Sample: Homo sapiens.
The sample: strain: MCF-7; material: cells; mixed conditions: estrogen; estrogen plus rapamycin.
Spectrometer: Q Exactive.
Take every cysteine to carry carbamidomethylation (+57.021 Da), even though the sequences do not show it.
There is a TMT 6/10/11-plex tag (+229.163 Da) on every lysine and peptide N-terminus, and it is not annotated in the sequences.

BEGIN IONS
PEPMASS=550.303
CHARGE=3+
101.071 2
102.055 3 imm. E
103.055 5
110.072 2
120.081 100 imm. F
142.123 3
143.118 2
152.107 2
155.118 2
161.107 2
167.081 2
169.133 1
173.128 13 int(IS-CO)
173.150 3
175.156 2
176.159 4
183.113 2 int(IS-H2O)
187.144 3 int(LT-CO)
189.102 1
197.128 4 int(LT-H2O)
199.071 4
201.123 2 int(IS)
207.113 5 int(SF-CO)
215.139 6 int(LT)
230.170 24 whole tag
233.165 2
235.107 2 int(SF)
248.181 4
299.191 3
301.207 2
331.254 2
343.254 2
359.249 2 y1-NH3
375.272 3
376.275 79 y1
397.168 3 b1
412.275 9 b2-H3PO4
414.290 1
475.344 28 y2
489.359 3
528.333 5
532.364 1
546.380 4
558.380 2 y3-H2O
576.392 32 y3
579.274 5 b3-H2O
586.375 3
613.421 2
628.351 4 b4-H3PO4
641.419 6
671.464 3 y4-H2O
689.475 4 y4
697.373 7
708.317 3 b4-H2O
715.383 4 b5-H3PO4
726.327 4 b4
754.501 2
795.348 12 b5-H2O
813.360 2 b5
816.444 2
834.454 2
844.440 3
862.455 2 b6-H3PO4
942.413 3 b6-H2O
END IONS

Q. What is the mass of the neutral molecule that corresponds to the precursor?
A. Applying (m/z − 1.00728) × 3 yields 1647.887 Da.

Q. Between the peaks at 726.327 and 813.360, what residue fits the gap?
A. Gap 87.033: serine (S), residue mass 87.032.

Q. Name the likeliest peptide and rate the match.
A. S[+79.9663]ISESFLTVK (prob. 98%)

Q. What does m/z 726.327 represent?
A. The peak at m/z 726.327 is the ion b4, which here means the first 4 residues (SISE), charge 1+.

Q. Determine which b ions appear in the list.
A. b1, b4 and b5.

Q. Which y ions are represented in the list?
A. y1, y2, y3 and y4.